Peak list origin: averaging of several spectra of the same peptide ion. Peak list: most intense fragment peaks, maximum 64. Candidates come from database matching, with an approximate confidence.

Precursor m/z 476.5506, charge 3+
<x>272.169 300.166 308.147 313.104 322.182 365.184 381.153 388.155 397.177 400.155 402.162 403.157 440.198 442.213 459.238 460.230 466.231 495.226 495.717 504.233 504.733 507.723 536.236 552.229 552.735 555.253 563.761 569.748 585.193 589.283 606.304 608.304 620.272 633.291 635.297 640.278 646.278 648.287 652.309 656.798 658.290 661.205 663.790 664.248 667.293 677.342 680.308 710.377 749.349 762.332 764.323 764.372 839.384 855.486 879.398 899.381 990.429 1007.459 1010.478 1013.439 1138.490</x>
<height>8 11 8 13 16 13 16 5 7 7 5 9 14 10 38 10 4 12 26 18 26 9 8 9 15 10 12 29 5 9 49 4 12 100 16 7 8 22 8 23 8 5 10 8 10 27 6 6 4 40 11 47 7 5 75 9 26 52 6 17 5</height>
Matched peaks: {"y2": 322.182, "y3": 459.238, "y4": 606.304, "y5": 677.342, "y6": 764.372, "y7": 879.398, "y7++": 440.198, "y8": 1007.459, "y8++": 504.233, "y9": 1138.490, "y9++": 569.748, "y10++": 620.272, "y11++": 663.790, "b6": 664.248, "y3-NH3": 442.213, "y4-NH3": 589.283, "y8-NH3": 990.429, "y8-H2O++": 495.226, "y8-NH3++": 495.717, "b4-H2O": 403.157, "int(QDSA)": 402.162}
Sequences that fit:
- TSTMQDSAFHFR: 0.99
Elemental formula: C61H90N18O20S

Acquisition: The sample material stems from Zea mays. Note that fragmentation was by CID.